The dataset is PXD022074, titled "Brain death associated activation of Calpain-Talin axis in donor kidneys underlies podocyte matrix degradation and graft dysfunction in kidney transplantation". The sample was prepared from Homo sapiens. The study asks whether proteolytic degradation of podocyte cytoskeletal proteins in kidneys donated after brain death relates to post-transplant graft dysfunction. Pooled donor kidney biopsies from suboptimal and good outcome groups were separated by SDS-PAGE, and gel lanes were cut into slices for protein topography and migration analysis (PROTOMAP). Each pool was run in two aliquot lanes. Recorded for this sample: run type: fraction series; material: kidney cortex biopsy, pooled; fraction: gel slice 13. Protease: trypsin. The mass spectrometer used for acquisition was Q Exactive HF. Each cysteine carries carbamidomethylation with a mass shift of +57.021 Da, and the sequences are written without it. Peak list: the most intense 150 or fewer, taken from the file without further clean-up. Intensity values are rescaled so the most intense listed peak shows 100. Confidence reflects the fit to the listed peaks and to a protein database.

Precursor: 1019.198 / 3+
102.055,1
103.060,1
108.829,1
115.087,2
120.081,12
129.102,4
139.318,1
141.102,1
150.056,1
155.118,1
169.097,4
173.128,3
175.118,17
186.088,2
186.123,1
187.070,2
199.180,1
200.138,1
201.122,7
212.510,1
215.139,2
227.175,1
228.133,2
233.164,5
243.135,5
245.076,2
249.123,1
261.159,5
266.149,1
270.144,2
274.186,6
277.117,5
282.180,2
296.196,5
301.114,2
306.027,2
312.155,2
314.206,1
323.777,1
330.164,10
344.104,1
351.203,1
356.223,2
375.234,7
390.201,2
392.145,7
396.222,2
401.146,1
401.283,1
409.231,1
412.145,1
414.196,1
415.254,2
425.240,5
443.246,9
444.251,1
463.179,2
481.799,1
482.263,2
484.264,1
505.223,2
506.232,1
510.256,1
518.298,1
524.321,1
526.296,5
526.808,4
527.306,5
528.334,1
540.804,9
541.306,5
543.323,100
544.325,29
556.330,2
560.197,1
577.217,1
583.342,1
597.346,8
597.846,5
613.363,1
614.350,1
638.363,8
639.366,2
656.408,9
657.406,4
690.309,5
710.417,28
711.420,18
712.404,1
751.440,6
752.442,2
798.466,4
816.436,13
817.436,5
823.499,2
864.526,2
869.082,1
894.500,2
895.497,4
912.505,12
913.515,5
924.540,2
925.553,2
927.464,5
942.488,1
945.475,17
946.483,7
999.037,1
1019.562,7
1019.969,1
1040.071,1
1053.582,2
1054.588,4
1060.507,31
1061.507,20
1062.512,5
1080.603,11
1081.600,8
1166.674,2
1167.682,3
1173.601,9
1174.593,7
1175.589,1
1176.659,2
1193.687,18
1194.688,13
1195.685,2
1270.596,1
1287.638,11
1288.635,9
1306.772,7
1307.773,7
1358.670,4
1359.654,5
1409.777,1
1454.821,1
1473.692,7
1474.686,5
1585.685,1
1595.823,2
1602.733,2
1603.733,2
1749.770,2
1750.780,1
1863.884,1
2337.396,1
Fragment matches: y1 at 175.118, y2 at 274.186, y3 at 375.234, y5 at 543.323, y6 at 656.408, y7 at 816.436, y8 at 945.475, y9 at 1060.507, y10 at 1173.601, y11 at 1287.638, y12 at 1358.670, y13 at 1473.692, y14 at 1602.733, b2 at 201.122, b3 at 314.206, b4 at 443.246, b5 at 556.330, b8 at 798.466, b9 at 912.505, b11 at 1080.603, b11^2+ at 540.804, b12 at 1193.687, b12^2+ at 597.346, b13 at 1306.772, y5-NH3 at 526.296, y8-H2O at 927.464, y11-NH3 at 1270.596, b3-H2O at 296.196, b4-H2O at 425.240, b9-H2O at 894.500, b12-NH3 at 1176.659, a2 at 173.128, a4 at 415.254, a5 at 528.334, PA-CO internal at 141.102, PA internal at 169.097, AN internal at 186.088, GK internal at 186.123, DA internal at 187.070, II-CO internal at 199.180, NL-CO internal at 200.138, LE-CO internal at 215.139, II internal at 227.175, NL internal at 228.133, IF-CO internal at 233.164, LE internal at 243.135, ED internal at 245.076, FE-CO internal at 249.123, IF internal at 261.159, PAT internal at 270.144, FE internal at 277.117, PAI internal at 282.180, DAN internal at 301.114, SLE-H2O internal at 312.155, SLE internal at 330.164, IFE internal at 390.201, FED internal at 392.145, NPAI internal at 396.222, DANL internal at 414.196, FEDA internal at 463.179, IFED internal at 505.223, E immonium at 102.055, F immonium at 120.081, b4 isotope at 444.251, b11^2+ isotope at 541.306, y5 isotope at 544.325, b12^2+ isotope at 597.846, y6 isotope at 657.406, y7 isotope at 817.436, b9 isotope at 913.515, y8 isotope at 946.483, y9 isotope at 1061.507, y9 2nd isotope at 1062.512, b11 isotope at 1081.600, b12 isotope at 1194.688, b12 2nd isotope at 1195.685, y11 isotope at 1288.635, b13 isotope at 1307.773, y13 isotope at 1474.686, y14 isotope at 1603.733
Matches:
#1 LSLELGGKNPAIIFEDANLDECIPATVR	99%
PTMs: only the fixed ones | Calculated mass: 3054.5696 Da | Share of listed intensity explained: 76% | Bond coverage: 22 of 27 | Protein match: 2-aminomuconic semialdehyde dehydrogenase (ALDH8A1, Q9H2A2) | Protein's organism: Homo sapiens | Observed mass: 3054.572 Da | Residues the ladder does not order: L1-S2, G6-K8, P10-A11, P24-A25